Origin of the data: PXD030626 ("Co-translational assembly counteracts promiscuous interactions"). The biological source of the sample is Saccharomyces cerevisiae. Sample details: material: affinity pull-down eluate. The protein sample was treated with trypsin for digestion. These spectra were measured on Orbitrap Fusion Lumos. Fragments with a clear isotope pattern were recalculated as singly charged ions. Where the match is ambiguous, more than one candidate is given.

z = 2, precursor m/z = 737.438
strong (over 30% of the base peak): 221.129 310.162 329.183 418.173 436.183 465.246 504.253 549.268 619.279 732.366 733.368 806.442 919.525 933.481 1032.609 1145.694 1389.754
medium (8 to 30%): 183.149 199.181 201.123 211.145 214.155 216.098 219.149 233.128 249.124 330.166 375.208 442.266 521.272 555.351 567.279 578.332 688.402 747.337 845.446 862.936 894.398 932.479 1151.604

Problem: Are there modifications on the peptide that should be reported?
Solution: No modification to report.

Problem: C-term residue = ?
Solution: Lysine (K)

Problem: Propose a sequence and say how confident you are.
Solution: ISQLLIDLLGNFK
Match confidence: 99%

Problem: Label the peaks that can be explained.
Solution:
| m/z | ion |
|---|---|
| 201.123 | b(2) |
| 329.183 | b(3) |
| 442.266 | b(4) |
| 465.246 | y(4) |
| 555.351 | b(5) |
| 578.332 | y(5) |
| 806.442 | y(7) |
| 919.525 | y(8) |
| 1032.609 | y(9) |
| 1145.694 | y(10) |

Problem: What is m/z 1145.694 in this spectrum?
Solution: The identity of the m/z 1145.694 peak is y(10): the last 10 residues (LLIDLLGNFK), charge 1+.

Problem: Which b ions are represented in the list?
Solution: b2, b3, b4 and b5.